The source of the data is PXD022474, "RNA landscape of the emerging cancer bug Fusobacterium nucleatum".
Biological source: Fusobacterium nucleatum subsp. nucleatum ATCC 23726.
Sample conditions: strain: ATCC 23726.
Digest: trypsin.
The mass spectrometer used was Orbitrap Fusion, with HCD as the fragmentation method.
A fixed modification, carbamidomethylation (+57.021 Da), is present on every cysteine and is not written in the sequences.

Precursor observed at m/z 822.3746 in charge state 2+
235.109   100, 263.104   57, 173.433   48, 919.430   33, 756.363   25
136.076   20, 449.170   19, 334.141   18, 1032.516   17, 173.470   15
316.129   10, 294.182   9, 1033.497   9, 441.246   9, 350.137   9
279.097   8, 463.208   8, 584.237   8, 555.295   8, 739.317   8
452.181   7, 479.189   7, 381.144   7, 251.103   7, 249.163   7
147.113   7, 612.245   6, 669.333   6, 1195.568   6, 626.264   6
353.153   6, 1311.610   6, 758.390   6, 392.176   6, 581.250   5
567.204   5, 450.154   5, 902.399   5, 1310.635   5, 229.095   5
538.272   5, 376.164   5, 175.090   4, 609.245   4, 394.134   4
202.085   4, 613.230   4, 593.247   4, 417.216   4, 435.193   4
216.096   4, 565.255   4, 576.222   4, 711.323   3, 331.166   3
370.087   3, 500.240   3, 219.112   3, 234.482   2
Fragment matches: 136.076 is Y immonium | 147.113 is y1 | 202.085 is int(SN) | 219.112 is int(FA) | 229.095 is int(NN) | 235.109 is a2 | 251.103 is int(YS) | 263.104 is b2 | 279.097 is int(DY) | 294.182 is y2 | 316.129 is b3-H2O | 334.141 is b3 | 350.137 is int(ADY) | 376.164 is int(NNF) | 441.246 is y3 | 449.170 is b4 | 479.189 is int(YSNN) | 538.272 is y4-NH3 | 555.295 is y4 | 669.333 is y5 | 756.363 is y6 | 902.399 is y7-NH3 | 919.430 is y7 | 1032.516 is y8 | 1195.568 is y9
First choice: DFADYIYSNNFFK
Match confidence: 0.99
Modified residues: none
Mass error: +2.6 ppm
Intensity explained: 64%
Bonds covered: 11 of 12
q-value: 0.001
Species: Fusobacterium nucleatum
Neutral mass: 1642.735 Da
Peptide ends: one end was not made by the enzyme